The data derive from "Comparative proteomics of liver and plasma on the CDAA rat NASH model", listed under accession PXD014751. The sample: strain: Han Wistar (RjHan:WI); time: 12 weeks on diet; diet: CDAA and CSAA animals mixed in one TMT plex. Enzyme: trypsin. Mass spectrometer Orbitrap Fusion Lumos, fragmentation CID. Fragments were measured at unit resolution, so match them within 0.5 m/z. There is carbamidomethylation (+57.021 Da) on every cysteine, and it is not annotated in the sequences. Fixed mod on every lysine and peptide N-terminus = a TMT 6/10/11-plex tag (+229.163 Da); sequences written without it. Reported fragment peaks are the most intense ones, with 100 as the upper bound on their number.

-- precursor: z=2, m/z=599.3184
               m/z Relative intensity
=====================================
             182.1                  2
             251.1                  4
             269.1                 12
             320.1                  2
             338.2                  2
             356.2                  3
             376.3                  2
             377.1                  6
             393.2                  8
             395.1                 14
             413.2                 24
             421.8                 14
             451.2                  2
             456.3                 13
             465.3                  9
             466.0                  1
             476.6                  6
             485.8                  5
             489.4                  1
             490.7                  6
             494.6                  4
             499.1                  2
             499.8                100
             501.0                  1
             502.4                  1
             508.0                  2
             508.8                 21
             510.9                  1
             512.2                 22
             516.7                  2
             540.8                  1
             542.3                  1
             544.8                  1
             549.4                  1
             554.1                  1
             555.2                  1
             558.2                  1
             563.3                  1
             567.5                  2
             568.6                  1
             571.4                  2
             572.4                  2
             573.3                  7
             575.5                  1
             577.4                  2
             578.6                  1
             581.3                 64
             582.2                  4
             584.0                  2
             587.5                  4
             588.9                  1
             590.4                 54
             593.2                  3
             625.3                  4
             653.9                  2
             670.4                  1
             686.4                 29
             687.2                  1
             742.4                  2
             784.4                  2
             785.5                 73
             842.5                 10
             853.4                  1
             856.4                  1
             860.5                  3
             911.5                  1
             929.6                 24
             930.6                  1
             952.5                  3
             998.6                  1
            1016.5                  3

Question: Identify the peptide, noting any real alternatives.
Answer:
  GQSALVGSSY (near certain, 99%)

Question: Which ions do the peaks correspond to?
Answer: b6 = 785.5, precursor-H2O 2+ = 590.4, b5 = 686.4, y4 = 413.2, b8 = 929.6, y5 = 512.2, y4-H2O = 395.1, y2 = 269.1, b7 = 842.5, b4 = 573.3, y2-H2O = 251.1, y6 = 625.3, b9 = 1016.5, y3 = 356.2, y3-H2O = 338.2, b5 M+1 = 687.2, b8 M+1 = 930.6

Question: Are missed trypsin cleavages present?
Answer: Count: 0.

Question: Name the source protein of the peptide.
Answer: Solute carrier family 37 member 4 (Slc37a4, A0A0G2JTY3), residues 261 to 270.

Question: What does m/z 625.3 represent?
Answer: That peak, m/z 625.3, is y6: the last 6 residues (LVGSSY), charge 1+.

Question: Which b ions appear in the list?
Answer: b4, b5, b6, b7, b8 and b9.